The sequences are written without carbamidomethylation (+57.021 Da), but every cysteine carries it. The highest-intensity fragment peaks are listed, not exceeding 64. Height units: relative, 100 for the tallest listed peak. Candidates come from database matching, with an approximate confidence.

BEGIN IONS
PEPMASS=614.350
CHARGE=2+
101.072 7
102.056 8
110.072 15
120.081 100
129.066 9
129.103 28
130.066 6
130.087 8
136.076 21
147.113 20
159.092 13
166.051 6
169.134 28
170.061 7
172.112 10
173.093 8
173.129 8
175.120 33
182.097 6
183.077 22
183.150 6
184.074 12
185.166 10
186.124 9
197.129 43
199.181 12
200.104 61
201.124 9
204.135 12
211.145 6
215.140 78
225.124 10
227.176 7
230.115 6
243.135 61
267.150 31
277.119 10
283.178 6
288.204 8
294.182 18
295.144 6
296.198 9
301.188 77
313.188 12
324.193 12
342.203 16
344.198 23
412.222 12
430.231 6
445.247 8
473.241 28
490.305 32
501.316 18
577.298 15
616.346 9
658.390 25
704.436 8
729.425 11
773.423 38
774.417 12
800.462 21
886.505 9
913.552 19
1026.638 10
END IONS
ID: EIVLPVFEPGK
Confidence: confident
Mods: none; Backbone bonds with an ion: 8 of 10; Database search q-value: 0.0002; Neutral mass: 1226.685 Da; Residues whose order the peaks leave open: E1-I2, P5-V6
Labelled peaks:
m/z 102.056: a1
m/z 120.081: immonium F
m/z 129.103: y1-18
m/z 130.087: y1-17
m/z 147.113: y1
m/z 186.124: y2-18
m/z 204.135: y2
m/z 215.140: a2
m/z 225.124: b2-18
m/z 243.135: b2
m/z 283.178: y3-18
m/z 301.188: y3
m/z 324.193: b3-18
m/z 342.203: b3
m/z 344.198: internal PVF
m/z 412.222: y4-18
m/z 430.231: y4
m/z 473.241: internal PVFE
m/z 577.298: y5
m/z 773.423: y7
m/z 886.505: y8

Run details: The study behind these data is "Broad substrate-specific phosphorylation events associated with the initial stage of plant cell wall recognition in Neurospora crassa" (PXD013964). The sample under study is from Neurospora crassa. Conditions of this sample: strain: FGSC 2489; genotype: wild type; medium: Vogel's salts, pre-grown on 2% sucrose; treatment: cellobiose; dose: 0.5%; time: 2 minute. Peptides were produced with trypsin as the protease. Source instrument: Q Exactive.